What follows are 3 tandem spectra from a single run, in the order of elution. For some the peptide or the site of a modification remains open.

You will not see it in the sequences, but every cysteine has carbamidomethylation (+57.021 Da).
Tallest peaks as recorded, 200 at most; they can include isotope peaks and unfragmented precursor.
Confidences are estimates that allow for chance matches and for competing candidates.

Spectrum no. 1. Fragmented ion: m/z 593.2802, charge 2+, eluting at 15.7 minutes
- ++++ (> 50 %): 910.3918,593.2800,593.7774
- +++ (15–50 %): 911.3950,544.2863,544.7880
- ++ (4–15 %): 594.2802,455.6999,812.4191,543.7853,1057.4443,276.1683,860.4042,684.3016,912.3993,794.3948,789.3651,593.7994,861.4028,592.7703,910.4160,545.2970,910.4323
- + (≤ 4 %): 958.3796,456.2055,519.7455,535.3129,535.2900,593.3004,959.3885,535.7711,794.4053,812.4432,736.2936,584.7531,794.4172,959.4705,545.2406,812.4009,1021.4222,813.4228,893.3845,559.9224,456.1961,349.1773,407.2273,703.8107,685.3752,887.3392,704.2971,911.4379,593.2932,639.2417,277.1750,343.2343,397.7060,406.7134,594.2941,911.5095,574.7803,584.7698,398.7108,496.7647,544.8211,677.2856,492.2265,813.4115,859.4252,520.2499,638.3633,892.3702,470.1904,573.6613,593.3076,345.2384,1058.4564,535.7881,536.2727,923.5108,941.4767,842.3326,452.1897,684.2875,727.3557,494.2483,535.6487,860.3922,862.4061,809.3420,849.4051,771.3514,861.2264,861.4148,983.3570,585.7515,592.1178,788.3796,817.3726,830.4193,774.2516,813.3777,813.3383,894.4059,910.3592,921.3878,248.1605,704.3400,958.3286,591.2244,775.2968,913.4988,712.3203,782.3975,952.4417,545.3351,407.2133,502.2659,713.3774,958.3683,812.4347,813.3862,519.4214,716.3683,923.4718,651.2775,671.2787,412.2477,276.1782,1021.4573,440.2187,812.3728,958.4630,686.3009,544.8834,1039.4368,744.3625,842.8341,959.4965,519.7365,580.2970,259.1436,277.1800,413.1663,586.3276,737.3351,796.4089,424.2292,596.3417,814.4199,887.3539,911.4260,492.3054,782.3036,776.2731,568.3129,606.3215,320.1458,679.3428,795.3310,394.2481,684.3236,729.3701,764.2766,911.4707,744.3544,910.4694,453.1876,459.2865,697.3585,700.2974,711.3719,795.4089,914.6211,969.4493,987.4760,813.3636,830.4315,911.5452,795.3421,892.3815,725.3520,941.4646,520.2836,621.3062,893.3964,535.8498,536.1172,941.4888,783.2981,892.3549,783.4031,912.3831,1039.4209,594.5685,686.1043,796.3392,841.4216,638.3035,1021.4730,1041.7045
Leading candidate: FKPESSS(ph)PVK - leaning, 75%; else FKPESS(ph)SPVK - doubtful, 15%; else FKPES(ph)SSPVK - doubtful, 10%
Too few site-determining ions to place the modification firmly.
Assigned peaks (best match): [(910.39, "y8"), (593.28, "precursor 2+"), (455.70, "y8 2+"), (812.42, "y8-H3PO4"), (276.17, "b2"), (684.30, "y6"), (456.21, "y8 2+ isotope"), (519.75, "y9 2+"), (343.23, "y3"), (406.71, "y8-H3PO4 2+"), (584.77, "precursor-NH3 2+"), (492.23, "y4-H2O"), (520.25, "y9 2+ isotope"), (941.48, "b9-H3PO4"), (813.34, "y7"), (407.21, "y8-H3PO4 2+ isotope"), (502.27, "b4"), (1021.46, "y9-NH3"), (259.14, "b2-NH3"), (413.17, "b7-H2O 2+"), (795.33, "y7-H2O"), (892.38, "y8-H2O"), (796.34, "y7-H2O isotope")]

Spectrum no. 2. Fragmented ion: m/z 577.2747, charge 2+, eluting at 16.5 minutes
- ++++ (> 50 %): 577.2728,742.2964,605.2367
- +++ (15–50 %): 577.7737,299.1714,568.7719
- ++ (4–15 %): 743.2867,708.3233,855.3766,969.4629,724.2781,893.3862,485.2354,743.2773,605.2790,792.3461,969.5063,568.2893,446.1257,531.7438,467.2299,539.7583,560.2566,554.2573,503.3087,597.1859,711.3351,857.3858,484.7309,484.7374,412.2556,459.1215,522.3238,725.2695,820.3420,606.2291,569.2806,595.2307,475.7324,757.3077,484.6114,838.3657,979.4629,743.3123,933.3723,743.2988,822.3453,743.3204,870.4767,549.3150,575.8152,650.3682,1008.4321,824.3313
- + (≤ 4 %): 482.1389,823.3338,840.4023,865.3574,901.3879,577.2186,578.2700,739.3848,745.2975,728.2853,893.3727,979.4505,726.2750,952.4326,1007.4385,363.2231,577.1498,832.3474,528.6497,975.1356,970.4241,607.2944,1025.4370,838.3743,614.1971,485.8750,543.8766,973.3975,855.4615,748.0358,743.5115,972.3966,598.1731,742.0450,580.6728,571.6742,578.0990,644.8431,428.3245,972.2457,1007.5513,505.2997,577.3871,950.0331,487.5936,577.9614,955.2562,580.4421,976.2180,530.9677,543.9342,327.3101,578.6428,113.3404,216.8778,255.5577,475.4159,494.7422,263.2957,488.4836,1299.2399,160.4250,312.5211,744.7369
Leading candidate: GQLIHTY(ph)NK - confident, 99%
Assigned peaks: [(577.27, "precursor 2+"), (742.30, "y5"), (605.24, "y4"), (577.77, "precursor 2+ isotope"), (299.17, "b3"), (568.77, "precursor-NH3 2+"), (855.38, "y6"), (724.28, "y5-H2O"), (893.39, "b7"), (539.76, "y8-H2O 2+"), (484.73, "y7 2+"), (412.26, "b4"), (725.27, "y5-NH3"), (595.23, "internal IHTY(ph)"), (475.73, "y7-H2O 2+"), (838.37, "y6-NH3"), (743.30, "y5 isotope"), (549.32, "b5"), (650.37, "b6"), (578.27, "precursor 2+ 2nd isotope"), (726.28, "y5-NH3 isotope"), (1007.44, "b8")]

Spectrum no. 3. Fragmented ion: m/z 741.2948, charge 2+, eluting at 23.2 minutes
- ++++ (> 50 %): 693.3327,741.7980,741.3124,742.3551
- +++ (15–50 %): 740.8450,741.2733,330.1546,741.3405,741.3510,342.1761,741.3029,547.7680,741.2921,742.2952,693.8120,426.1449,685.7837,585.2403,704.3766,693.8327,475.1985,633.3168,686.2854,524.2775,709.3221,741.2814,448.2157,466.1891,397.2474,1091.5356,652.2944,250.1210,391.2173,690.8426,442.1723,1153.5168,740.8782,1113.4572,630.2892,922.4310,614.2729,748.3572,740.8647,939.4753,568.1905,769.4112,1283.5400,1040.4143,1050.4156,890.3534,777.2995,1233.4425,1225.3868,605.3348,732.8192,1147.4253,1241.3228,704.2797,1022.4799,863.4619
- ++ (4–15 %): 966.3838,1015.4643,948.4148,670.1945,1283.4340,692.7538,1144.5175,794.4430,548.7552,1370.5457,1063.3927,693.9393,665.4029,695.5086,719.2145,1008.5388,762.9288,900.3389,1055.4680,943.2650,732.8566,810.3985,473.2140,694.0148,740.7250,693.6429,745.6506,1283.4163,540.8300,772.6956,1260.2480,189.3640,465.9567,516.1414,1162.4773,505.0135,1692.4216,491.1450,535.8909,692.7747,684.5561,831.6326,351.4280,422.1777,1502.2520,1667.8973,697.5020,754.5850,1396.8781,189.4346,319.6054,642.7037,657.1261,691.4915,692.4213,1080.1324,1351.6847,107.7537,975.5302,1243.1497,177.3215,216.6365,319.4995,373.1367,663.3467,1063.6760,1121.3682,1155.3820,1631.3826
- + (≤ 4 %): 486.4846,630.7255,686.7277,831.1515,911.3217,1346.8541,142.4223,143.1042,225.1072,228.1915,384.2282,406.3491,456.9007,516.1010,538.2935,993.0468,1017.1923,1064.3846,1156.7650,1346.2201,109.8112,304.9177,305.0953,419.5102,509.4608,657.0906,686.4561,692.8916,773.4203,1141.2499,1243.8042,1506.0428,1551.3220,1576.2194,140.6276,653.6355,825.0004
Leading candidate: VVY(ph)GDTDSVMCR - fairly confident, 90%
Assigned peaks: [(741.29, "precursor 2+"), (466.19, "y3"), (652.29, "y5"), (442.17, "b3"), (1040.41, "y9"), (1147.43, "b10"), (966.38, "y8-NH3"), (1283.43, "y10")]

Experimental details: Sampled organism(s): Homo sapiens. The peptides result from digestion with trypsin.